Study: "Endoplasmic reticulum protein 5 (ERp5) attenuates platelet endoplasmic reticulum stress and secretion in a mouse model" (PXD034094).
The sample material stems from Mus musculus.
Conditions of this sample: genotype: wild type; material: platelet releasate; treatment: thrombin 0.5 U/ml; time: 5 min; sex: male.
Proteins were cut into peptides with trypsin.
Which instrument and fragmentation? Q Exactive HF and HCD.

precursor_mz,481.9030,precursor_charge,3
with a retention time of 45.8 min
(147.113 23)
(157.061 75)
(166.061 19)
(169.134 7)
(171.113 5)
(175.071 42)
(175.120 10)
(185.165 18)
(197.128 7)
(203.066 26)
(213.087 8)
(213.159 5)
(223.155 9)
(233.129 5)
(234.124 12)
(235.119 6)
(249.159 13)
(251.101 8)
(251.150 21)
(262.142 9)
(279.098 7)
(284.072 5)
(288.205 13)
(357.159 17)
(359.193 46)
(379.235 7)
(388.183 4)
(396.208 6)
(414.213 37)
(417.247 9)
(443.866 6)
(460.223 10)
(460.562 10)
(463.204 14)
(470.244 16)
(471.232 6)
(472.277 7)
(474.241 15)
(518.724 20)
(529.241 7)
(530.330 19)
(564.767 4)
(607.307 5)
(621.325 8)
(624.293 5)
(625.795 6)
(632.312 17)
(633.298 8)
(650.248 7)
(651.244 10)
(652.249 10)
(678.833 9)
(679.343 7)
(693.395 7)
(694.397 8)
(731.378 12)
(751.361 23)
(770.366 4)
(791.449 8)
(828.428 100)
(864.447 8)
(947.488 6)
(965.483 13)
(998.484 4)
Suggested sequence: SDYIHPVC(cam)LPDK [99%]
PTMs: carbamidomethylation on C8
Formula: C64H98N16O20S
Theoretical neutral mass: 1442.6864 Da
Share of listed intensity explained: 46%
Backbone bonds with an ion: 10 of 11
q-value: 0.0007
Termini: one end was not made by the enzyme
Residues whose order the peaks leave open: Y3-I4
Assignments: 147.113 y1; 175.071 a2; 203.066 b2; 262.142 y2; 357.159 int. PVC(cam); 359.193 y3; 414.213 int. YIH; 470.244 int. PVC(cam)L; 472.277 y4; 474.241 y8-H2O^2+; 529.241 int. DYIH; 621.325 y10^2+; 632.312 y5; 678.833 y11^2+; 731.378 y6; 828.428 y7; 947.488 y8-H2O; 965.483 y8